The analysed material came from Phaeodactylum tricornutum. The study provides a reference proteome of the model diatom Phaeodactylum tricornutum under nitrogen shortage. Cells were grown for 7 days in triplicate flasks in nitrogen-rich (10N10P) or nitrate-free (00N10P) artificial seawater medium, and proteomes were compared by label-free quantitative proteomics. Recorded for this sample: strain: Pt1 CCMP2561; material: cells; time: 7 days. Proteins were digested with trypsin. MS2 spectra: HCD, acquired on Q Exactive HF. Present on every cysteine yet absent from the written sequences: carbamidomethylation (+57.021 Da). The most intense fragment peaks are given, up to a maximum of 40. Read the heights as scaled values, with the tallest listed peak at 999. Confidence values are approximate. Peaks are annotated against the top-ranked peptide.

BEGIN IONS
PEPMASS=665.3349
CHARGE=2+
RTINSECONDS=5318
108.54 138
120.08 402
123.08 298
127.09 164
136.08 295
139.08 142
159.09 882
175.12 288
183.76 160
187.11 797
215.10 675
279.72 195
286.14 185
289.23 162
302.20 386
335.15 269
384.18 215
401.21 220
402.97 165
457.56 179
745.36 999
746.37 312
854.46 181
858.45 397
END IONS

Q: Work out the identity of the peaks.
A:
| m/z | ion |
|---|---|
| 175.12 | y1 |
| 401.21 | y3 |
| 745.36 | y6 |
| 858.45 | y7 |
| 215.10 | b2 |
| 286.14 | b3 |
| 384.18 | y3-NH3 |
| 187.11 | a2 |
| 159.09 | imm. W |

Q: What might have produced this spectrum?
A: DVAWLGWTPER
Match confidence: 0.99

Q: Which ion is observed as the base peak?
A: Peak at m/z 745.36, assigned y6: the last 6 residues (GWTPER), charge 1+.

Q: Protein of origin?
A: glutamine--tRNA ligase (PTTT1_LOCUS11366, A0A8J9X1D8), residues 108 to 118.

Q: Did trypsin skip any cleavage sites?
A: No missed cleavages.